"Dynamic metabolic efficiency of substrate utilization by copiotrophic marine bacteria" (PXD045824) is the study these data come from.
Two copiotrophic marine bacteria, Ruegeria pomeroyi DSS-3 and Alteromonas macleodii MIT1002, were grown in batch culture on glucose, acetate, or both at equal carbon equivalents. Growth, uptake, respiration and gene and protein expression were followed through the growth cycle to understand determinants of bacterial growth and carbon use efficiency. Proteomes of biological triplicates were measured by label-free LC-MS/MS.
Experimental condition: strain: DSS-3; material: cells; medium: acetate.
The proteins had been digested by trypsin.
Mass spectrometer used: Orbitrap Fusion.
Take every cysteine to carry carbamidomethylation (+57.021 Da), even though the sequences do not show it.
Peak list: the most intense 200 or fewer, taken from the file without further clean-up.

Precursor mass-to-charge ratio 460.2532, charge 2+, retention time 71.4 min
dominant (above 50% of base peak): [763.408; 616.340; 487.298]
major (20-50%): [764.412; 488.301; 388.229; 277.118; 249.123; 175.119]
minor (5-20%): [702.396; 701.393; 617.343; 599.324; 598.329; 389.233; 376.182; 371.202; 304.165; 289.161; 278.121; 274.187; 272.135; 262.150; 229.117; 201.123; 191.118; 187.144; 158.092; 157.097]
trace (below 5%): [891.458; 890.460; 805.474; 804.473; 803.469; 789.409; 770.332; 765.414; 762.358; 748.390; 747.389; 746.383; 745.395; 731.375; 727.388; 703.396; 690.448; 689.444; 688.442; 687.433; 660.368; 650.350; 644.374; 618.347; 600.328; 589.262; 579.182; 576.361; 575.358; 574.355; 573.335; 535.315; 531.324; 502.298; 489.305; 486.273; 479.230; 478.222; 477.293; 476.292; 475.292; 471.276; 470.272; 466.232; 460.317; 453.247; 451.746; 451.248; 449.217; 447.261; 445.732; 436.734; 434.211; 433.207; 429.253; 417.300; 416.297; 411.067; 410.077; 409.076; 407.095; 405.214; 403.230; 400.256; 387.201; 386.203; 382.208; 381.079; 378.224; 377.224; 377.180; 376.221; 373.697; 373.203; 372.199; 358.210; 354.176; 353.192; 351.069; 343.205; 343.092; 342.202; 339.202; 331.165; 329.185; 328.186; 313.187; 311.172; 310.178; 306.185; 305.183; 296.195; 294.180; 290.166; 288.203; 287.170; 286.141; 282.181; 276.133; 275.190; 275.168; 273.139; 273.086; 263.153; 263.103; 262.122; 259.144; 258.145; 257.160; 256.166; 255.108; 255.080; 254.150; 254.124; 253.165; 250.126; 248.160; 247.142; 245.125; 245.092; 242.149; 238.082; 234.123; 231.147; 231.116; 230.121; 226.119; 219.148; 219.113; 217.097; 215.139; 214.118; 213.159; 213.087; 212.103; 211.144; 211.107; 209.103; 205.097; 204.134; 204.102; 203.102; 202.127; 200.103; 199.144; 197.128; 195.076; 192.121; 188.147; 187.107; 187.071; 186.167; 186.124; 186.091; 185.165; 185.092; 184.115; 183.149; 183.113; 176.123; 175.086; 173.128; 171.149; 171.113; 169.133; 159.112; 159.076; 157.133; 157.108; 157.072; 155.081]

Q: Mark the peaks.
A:
mz,ion
175.119,y1 +R
289.161,y2 +N
388.229,y3 +V
487.298,y4 +V
616.340,y5 +E
763.408,y6 +F
382.208,y6²⁺
157.097,b2 +GV
304.165,b3 +F
433.207,b4 +E
157.108,y1-H2O
158.092,y1-NH3
272.135,y2-NH3
371.202,y3-NH3
470.272,y4-NH3
598.329,y5-H2O
746.383,y6-NH3
373.203,y6-H2O²⁺
373.697,y6-NH3²⁺
405.214,a4
451.248,parent-H2O²⁺
171.149,int VV-CO
186.124,int VN-CO
199.144,int VV
201.123,int EV-CO
211.107,int EV-H2O
214.118,int VN
219.148,int VF-CO
229.117,int EV
247.142,int VF
249.123,int FE-CO
277.118,int FE
310.178,int EVV-H2O
313.187,int VVN
328.186,int EVV
176.123,y1+i
202.127,int EV-CO+i
230.121,int EV+i
250.126,int FE-CO+i
273.139,y2-NH3+i
278.121,int FE+i
290.166,y2+i
389.233,y3+i
434.211,b4+i
451.746,parent-H2O²⁺+i
471.276,y4-NH3+i
488.301,y4+i
489.305,y4+2i
617.343,y5+i
618.347,y5+2i
747.389,y6-NH3+i
748.390,y6-NH3+2i
764.412,y6+i
765.414,y6+2i

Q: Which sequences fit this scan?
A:
1. GVFEVVNR 99%
Probable second peptide in the scan: AFGAAIDVR (2+, m/z 460.25): b2 219.113, y2 274.187, b3 276.133, y4 502.298, y5 573.335, y6 644.374, y7 701.393